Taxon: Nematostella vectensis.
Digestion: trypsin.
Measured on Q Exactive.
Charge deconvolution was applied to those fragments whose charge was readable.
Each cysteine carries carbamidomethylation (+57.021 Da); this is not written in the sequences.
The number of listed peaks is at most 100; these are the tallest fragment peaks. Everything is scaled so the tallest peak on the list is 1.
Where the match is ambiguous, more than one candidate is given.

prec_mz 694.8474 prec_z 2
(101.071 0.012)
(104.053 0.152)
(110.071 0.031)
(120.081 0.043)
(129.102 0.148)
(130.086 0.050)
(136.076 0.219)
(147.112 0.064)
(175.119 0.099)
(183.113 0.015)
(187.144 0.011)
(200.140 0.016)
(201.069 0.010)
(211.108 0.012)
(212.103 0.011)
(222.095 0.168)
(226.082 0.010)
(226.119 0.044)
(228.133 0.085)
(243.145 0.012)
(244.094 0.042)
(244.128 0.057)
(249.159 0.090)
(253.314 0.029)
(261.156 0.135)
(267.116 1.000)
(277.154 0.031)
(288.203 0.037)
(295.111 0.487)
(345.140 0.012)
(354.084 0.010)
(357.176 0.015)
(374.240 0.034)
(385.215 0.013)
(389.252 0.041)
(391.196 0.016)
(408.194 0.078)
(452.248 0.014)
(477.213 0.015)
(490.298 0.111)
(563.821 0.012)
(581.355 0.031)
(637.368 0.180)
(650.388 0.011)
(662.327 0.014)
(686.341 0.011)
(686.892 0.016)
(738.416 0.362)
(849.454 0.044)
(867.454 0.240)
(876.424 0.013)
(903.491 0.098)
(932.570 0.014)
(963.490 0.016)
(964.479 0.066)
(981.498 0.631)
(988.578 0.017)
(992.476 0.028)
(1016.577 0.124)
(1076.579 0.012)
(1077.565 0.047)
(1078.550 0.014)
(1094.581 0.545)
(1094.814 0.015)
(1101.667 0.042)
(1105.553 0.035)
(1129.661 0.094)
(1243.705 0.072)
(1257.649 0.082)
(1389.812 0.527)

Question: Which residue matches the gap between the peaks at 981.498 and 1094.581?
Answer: Taking the difference yields 113.083, in agreement with leucine or isoleucine (L/I), residue mass 113.084.

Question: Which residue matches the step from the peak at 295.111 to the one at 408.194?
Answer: The spacing of 113.083 matches leucine or isoleucine (L/I), whose residue mass is 113.084.

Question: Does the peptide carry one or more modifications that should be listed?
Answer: Modifications to report: none.

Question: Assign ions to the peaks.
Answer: 104.05 [Imm-M]; 120.08 [Imm-F]; 136.08 [Imm-Y]; 175.12 [y1+]; 200.14 [internal LN-CO]; 226.08 [internal NE-H2O]; 228.13 [internal LN]; 244.09 [internal NE]; 249.16 [internal YL-CO]; 267.12 [a2+]; 277.15 [internal YL]; 288.20 [y2+]; 295.11 [b2+]; 345.14 [internal NET]; 357.18 [internal LNE]; 389.25 [y3+]; 391.20 [internal YLN]; 408.19 [b3+]; 490.30 [y4+]; 637.37 [y5+]; 686.34 [precursor-NH3++]; 738.42 [y6+]; 849.45 [y7-H2O+]; 867.45 [y7+]; 963.49 [y8-H2O+]; 964.48 [y8-NH3+]; 981.50 [y8+]; 1076.58 [y9-H2O+]; 1077.57 [y9-NH3+]; 1094.58 [y9+]; 1257.65 [y10+]

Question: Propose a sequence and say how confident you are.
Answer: MYLNETFTTLR, probability 99%

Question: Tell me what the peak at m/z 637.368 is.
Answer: m/z 637.368 corresponds to y5+, i.e. the last 5 residues (FTTLR), charge 1+.

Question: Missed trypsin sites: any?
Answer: Missed sites: 0.

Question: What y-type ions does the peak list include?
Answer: y1, y2, y3, y4, y5, y6, y7, y8, y9 and y10.

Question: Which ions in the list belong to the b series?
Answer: b2 and b3.